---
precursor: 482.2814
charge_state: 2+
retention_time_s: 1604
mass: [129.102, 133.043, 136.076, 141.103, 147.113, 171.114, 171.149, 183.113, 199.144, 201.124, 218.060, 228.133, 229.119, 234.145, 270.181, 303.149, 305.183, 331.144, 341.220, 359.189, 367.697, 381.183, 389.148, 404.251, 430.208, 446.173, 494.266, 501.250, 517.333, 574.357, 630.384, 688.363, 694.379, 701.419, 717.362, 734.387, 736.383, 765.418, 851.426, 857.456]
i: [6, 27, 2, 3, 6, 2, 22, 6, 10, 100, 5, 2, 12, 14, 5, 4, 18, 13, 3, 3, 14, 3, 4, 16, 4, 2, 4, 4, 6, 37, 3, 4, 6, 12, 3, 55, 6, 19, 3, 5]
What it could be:
  VVASILM[Oxidation]SK, high
Mods: oxidation on M7 | Precursor error: +1.2 ppm | Backbone bonds with an ion: 6 of 8 | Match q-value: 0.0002
Assignments: y1-H2O = 129.102; y1 = 147.113; a2 = 171.149; b2 = 199.144; y2 = 234.145; b3 = 270.181; y3 = 381.183; y4 = 494.266; y6-CH4SO = 630.384; y6 = 694.379; y7-CH4SO = 701.419; y7 = 765.418

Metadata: The proteins underwent trypsin digestion. Fragmentation: HCD; instrument: LTQ Orbitrap Elite.